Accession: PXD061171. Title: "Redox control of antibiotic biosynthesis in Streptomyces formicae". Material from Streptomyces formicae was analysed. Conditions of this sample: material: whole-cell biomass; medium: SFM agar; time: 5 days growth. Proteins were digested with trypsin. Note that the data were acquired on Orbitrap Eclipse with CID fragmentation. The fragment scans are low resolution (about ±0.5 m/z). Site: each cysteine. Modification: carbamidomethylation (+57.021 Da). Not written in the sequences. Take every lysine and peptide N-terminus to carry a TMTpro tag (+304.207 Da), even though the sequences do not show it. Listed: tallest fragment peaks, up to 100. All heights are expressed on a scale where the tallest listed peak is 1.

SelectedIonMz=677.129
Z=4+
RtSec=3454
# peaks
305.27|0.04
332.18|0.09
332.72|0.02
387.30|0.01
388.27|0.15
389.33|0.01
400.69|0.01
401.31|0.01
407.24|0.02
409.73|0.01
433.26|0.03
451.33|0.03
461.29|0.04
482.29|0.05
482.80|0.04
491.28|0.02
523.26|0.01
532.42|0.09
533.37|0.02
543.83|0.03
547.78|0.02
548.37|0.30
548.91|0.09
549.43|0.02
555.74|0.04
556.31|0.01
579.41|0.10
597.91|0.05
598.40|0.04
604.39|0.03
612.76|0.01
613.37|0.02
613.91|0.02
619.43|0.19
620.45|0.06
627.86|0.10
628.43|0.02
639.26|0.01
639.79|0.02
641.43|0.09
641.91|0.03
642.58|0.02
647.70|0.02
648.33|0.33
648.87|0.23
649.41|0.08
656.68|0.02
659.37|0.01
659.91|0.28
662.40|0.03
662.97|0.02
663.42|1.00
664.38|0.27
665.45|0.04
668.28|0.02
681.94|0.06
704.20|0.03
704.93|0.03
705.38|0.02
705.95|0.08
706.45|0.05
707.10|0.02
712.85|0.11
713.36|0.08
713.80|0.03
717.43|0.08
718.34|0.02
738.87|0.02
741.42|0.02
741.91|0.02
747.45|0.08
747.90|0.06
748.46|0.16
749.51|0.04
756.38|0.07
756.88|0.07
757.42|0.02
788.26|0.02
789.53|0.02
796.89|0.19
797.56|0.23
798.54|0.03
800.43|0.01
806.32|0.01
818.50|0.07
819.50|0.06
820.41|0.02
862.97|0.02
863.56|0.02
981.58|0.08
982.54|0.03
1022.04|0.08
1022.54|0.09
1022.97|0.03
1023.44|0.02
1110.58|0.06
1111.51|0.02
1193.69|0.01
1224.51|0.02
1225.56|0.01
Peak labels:
- y3++, 332.18
- b1, 433.26
- y1, 451.33
- y4++ or y2-H2O, 548.37
- y5++, 597.91
- b3, 604.39
- y6++, 641.43
- b9++, 648.33
- y3, 663.42
- y3 13C, 664.38
- y7++, 705.95
- b10++, 712.85
- b4, 717.43
- b4 13C, 718.34
- b11++, 756.38
- b12-H2O++, 796.89
- b5, 818.50
- b6, 981.58
- b6 13C, 982.54
- b13++, 1022.54
- b7, 1110.58
- b7 13C, 1111.51
Peptide: QGNITYENAESVKPDK
Confidence: 0.99
Formula: C100[13C]21H196N24[15N]6O38 | Share of listed intensity explained: 47% | Protein match: Dipeptide-binding ABC transporter, periplasmic substrate-binding component (KY5_5211, A0A291QEU3) | Protein positions: 80-95